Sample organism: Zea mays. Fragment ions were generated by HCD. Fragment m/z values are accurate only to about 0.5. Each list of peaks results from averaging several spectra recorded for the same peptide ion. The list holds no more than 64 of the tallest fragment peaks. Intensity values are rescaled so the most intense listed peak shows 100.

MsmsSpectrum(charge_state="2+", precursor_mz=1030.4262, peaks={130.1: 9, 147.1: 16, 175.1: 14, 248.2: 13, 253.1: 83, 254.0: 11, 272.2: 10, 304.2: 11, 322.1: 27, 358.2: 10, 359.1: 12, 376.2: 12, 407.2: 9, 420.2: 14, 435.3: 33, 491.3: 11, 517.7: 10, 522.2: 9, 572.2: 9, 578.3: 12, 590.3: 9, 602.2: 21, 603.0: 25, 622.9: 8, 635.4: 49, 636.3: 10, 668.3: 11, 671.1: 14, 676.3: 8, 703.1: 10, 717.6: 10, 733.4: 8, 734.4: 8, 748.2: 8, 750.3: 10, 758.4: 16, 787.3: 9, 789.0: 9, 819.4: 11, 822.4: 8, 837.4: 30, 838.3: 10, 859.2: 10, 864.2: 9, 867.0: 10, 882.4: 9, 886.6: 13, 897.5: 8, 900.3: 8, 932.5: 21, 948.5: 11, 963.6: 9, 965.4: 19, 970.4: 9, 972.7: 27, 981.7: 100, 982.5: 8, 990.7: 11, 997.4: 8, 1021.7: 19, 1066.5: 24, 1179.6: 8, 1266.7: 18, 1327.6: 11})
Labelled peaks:
m/z 147.1: y1
m/z 248.2: y2
m/z 376.2: y3
m/z 491.3: y4
m/z 578.3: y5
m/z 635.4: y6
m/z 750.3: y7
m/z 837.4: y8
m/z 965.4: y9
m/z 1066.5: y10
m/z 1179.6: y11
m/z 590.3: y11++
m/z 1266.7: y12
m/z 253.1: b2
m/z 420.2: b3
m/z 358.2: y3-H2O
m/z 733.4: y7-NH3
m/z 819.4: y8-H2O
m/z 322.1: b3-H3PO4
m/z 435.3: b4-H3PO4
m/z 522.2: b5-H3PO4
m/z 602.2: b5-H2O
m/z 997.4: b10-H3PO4
m/z 1327.6: b13-H3PO4
m/z 981.7: prec-H3PO4++
m/z 1021.7: prec-H2O++
m/z 636.3: y6 isotope
m/z 838.3: y8 isotope
Peptide: HDS[+79.9663]LSSSSLTQSDGSDQTK, 0.80; else HDSLS[+79.9663]SSSLTQSDGSDQTK, 0.10